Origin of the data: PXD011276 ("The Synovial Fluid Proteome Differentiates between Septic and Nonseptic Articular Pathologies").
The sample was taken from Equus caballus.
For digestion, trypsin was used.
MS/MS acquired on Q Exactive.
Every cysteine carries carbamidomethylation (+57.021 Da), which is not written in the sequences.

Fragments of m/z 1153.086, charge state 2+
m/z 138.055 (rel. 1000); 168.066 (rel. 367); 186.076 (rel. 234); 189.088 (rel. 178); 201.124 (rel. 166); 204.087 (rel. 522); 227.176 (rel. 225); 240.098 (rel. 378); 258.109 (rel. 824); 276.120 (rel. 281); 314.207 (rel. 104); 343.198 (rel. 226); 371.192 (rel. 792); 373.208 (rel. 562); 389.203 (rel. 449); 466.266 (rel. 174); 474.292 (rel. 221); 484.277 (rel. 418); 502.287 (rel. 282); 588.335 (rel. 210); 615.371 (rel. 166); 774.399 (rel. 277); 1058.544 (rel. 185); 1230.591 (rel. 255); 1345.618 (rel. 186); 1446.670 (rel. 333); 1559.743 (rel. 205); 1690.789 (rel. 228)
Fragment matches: 373.208: y(3) +PEK, 588.335: y(5) +SK, 774.399: y(7) +GE, 1058.544: y(10) +ANV, 1230.591: y(12) +GD, 1345.618: y(13) +D, 1446.670: y(14) +T, 1559.743: y(15) +L, 1690.789: y(16) +M, 189.088: b(2) +ST, 276.120: b(3) +S, 389.203: b(4) +I, 502.287: b(5) +I, 615.371: b(6) +I, 258.109: b(3)-H2O, 371.192: b(4)-H2O, 484.277: b(5)-H2O, 474.292: a(5), 201.124: int SI, 227.176: int II, 314.207: int SII
Shortlist:
#1 STSIIIMLTDGDANVGESKPEK (99%)
Modifications: none | Molecular formula: C97H165N25O37S | Monoisotopic mass: 2304.1519 Da | Backbone bonds with an ion: 13 of 21 | Observed mass: 2304.157 Da